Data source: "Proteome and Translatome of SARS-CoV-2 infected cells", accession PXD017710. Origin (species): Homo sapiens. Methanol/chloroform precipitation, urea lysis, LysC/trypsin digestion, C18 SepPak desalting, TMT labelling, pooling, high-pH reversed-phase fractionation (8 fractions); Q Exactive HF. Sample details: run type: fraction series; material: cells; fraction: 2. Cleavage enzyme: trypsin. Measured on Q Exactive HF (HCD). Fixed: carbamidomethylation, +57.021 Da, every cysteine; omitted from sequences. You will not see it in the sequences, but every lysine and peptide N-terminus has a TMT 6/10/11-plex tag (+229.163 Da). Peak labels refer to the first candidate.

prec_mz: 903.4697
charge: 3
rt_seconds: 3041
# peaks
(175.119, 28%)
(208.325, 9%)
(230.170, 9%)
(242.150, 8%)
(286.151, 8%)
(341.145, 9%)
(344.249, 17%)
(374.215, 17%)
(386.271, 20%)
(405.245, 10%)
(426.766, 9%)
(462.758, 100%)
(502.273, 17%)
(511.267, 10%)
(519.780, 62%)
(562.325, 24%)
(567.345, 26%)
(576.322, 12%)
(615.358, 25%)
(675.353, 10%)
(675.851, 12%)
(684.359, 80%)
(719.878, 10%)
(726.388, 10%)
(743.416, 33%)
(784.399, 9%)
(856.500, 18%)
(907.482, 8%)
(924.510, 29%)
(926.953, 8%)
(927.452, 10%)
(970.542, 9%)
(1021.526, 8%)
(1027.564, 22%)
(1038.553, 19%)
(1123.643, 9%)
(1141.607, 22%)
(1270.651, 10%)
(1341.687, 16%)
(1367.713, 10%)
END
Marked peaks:
m/z 175.119: y(1)
m/z 230.170: cleaved tag
m/z 242.150: internal IQ
m/z 286.151: y(2)-NH3
m/z 341.145: internal PQD
m/z 374.215: y(3)
m/z 386.271: b(1)
m/z 405.245: b(5)++
m/z 462.758: b(6)++
m/z 502.273: y(4)
m/z 511.267: b(7)-NH3++
m/z 519.780: b(7)++
m/z 567.345: b(3)-NH3
m/z 576.322: b(8)++
m/z 615.358: y(5)
m/z 675.353: b(10)-H2O++
m/z 675.851: b(10)-NH3++
m/z 684.359: b(10)++
m/z 719.878: b(11)++
m/z 726.388: y(6)-NH3
m/z 743.416: y(6)
m/z 784.399: b(12)++
m/z 856.500: y(7)
m/z 907.482: b(6)-NH3
m/z 924.510: b(6)
m/z 926.953: b(15)++
m/z 927.452: b(15)++ M+1
m/z 970.542: y(8)
m/z 1021.526: b(7)-NH3
m/z 1027.564: y(9)
m/z 1038.553: b(7)
m/z 1141.607: y(10)
m/z 1270.651: y(11)
m/z 1341.687: y(12)
m/z 1367.713: b(10)
Call: RPTPQDNLTDAENGNIQLQAQR
Estimated confidence: 0.99
Modifications: only the fixed ones | Precursor mass error: +1.2 ppm | Explained intensity: 91% | Backbone bonds with an ion: 16 of 21 | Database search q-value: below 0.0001 | Protein match: E3 ubiquitin-protein ligase NEDD4 (NEDD4, P46934) | Neutral mass: 2707.387 Da